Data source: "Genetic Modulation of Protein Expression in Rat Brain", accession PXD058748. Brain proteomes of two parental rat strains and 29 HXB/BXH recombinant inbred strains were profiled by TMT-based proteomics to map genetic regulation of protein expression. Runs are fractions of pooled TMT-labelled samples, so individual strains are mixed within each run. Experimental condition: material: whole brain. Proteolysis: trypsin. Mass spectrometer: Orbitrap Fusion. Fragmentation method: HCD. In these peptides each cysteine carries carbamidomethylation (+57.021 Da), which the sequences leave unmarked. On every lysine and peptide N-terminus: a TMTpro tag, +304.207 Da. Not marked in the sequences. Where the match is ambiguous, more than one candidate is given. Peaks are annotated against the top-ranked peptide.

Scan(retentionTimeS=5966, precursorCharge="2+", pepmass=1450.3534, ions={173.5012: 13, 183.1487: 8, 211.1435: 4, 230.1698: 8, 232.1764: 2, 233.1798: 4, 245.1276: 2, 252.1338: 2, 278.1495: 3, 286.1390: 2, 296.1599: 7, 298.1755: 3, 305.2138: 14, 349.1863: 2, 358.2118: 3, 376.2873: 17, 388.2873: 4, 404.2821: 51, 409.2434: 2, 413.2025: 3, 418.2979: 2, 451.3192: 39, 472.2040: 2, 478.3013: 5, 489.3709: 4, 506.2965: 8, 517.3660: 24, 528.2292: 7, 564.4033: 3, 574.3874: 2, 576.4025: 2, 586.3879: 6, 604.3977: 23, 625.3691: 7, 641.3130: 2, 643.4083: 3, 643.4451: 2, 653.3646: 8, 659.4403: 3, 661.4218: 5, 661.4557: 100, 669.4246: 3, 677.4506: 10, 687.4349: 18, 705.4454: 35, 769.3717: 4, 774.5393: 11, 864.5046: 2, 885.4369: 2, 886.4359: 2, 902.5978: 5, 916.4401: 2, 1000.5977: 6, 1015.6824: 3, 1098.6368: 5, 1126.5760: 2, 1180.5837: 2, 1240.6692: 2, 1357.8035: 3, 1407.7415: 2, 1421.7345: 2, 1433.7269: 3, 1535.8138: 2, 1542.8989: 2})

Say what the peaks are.
internal PI-CO at 183.1487, internal PI at 211.1435, internal FP at 245.1276, internal TPP-H2O at 278.1495, internal STP at 286.1390, internal TPP at 296.1599, internal PIS at 298.1755, whole tag at 305.2138, internal PIF at 358.2118, a1 at 376.2873, b1 at 404.2821, internal PTPI at 409.2434, internal PISD at 413.2025, y1 at 451.3192, a2 at 489.3709, internal PPTPI at 506.2965, b2 at 517.3660, internal PISDD at 528.2292, y2 at 564.4033, a3 at 576.4025, b3-H2O at 586.3879, b3 at 604.3977, internal PISDDI at 641.3130, y3-H2O at 643.4451, internal PPTPIF at 653.3646, y3 at 661.4557, a4 at 677.4506, b4-H2O at 687.4349, b4 at 705.4454, y4 at 774.5393, y6 at 902.5978, b7 at 1000.5977, y7 at 1015.6824, b10 at 1357.8035, y12 at 1542.8989

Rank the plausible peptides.
1) VISTPPTPIFPISDDIGAIPIK (prob. 99%)

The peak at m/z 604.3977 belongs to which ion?
m/z: 604.3977 | Ion: b3 | Description: the first 3 residues (VIS), charge 1+

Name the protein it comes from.
Receptor-type tyrosine-protein phosphatase zeta (Ptprz1, Q62656), residues 1682 to 1703.